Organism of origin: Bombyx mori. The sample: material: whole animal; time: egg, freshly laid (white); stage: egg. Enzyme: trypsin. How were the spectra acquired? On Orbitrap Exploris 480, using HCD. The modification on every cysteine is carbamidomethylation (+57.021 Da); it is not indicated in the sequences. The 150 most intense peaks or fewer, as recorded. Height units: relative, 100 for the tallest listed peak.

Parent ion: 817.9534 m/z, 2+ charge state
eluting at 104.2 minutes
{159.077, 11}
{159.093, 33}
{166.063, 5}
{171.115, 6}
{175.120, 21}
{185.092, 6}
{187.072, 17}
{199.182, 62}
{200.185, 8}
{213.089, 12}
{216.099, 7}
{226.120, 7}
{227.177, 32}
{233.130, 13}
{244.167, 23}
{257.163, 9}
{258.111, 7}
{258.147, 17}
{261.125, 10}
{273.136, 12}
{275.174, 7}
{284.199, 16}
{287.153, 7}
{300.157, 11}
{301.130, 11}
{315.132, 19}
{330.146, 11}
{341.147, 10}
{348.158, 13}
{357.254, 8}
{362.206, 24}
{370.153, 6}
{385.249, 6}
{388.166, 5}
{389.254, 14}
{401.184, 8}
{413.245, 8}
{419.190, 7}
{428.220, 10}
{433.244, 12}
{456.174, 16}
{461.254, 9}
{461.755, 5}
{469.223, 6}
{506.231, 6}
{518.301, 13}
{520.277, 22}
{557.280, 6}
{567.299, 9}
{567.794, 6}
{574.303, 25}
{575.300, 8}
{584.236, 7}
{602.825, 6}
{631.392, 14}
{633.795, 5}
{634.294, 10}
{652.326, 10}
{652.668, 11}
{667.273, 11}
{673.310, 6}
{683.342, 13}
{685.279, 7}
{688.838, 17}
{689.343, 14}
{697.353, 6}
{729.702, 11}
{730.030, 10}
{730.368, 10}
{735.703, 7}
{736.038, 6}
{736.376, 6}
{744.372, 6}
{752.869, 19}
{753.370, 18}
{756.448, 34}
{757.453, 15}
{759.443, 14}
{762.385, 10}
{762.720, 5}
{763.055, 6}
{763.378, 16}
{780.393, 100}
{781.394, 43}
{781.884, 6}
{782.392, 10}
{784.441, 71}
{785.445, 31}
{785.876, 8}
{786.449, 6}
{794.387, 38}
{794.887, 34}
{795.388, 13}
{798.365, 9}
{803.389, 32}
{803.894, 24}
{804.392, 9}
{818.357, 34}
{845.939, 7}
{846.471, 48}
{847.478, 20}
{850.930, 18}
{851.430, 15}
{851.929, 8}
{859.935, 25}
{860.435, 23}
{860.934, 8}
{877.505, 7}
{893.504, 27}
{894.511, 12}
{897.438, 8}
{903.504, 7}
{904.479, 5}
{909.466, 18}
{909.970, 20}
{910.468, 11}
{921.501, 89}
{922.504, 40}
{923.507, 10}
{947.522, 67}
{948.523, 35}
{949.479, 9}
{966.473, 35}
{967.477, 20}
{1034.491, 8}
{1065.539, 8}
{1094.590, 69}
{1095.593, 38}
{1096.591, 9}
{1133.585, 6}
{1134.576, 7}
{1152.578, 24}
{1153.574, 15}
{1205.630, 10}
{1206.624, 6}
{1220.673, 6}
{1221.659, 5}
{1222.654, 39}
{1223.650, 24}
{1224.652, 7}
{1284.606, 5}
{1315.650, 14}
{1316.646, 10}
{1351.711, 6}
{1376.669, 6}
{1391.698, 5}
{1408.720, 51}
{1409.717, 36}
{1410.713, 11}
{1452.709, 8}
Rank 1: LLGEQFTSQLETLR
Assignment confidence: 90%
Other candidates: -
Mods: none
Chemical formula: C72H119N19O24
Bond coverage: 11 of 13
Ions assigned: 175.12: y1; 199.18: a2; 200.19: a2 13C; 227.18: b2; 284.20: b3; 300.16: LGE internal; 315.13: GEQ internal; 385.25: a4; 389.25: y3; 413.25: b4; 428.22: LGEQ internal; 506.23: EQFT internal; 518.30: y4; 602.83: y10-H2O²⁺; 631.39: y5; 759.44: y6; 846.47: y7; 847.48: y7 13C; 947.52: y8; 948.52: y8 13C; 1094.59: y9; 1095.59: y9 13C; 1096.59: y9 13C2; 1205.63: y10-NH3; 1206.62: y10-NH3 13C; 1222.65: y10; 1223.65: y10 13C; 1224.65: y10 13C2; 1351.71: y11; 1391.70: y12-NH3; 1408.72: y12; 1409.72: y12 13C; 1410.71: y12 13C2